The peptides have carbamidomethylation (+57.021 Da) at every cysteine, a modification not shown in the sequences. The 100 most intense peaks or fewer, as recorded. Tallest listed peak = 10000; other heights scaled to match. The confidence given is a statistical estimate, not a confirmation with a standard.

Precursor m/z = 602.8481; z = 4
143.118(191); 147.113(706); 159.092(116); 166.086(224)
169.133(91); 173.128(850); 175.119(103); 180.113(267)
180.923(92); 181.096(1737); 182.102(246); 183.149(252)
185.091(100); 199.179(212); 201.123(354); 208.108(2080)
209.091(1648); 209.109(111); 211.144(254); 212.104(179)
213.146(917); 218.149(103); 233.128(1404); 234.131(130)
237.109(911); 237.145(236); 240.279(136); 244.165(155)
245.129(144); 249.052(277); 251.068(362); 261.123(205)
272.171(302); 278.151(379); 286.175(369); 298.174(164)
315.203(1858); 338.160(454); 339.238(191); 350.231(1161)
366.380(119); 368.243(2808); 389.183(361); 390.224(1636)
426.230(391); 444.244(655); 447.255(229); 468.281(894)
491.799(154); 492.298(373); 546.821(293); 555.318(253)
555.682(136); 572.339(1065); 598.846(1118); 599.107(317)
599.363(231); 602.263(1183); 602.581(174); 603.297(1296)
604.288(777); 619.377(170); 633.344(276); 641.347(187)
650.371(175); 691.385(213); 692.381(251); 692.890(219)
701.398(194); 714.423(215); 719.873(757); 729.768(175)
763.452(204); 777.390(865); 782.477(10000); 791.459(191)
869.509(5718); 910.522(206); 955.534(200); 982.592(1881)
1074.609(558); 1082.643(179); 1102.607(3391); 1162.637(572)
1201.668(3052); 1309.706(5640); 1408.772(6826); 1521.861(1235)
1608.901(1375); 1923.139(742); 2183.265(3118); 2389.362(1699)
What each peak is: 147.113 -> y1 +K, 218.149 -> y2 +A, 315.203 -> y3 +P, 444.244 -> y4 +E, 572.339 -> y5 +K, 782.477 -> y7 +PI, 869.509 -> y8 +S, 982.592 -> y9 +L, 491.799 -> y9(2+), 763.452 -> y14(2+), 1923.139 -> y17 +QLR, 2183.265 -> y19 +PY, 201.123 -> y2-NH3, 298.174 -> y3-NH3, 426.230 -> y4-H2O, 555.318 -> y5-NH3, 208.108 -> b2-H2O, 209.091 -> b2-NH3, 1162.637 -> b10-H2O, 1309.706 -> b11-H2O, 1408.772 -> b12-H2O, 1521.861 -> b13-H2O, 1608.901 -> b14-H2O, 183.149 -> PI-CO internal, 185.091 -> PS internal, 211.144 -> PI internal, 233.128 -> PY-CO internal, 261.123 -> PY internal, 339.238 -> PIK internal, 389.183 -> PYQ internal, 468.281 -> PIKE internal, 209.109 -> b2-H2O 13C, 234.131 -> PY-CO internal 13C
Best hit: QPPYQLRPSLFVLSPIKEPAK (firm)
Mods: none
Elemental formula: C114H182N28O29
Precursor error: +0.2 ppm
Share of listed intensity explained: 60%
Backbone bonds with an ion: 11 of 20
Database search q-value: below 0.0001
Protein's organism: Homo sapiens
Precursor neutral mass: 2407.363 Da
Order taken from the database: Q1-P2, P3-Y4, Q5-R7, P8-V12, P15-I16

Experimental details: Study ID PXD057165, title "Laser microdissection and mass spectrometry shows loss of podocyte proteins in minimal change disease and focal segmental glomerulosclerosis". The analysed material came from Homo sapiens. Sample conditions: material: kidney glomeruli (laser-microdissected, FFPE biopsy); clinical group: membranous nephropathy. Digestion enzyme: trypsin. Recorded on Q Exactive.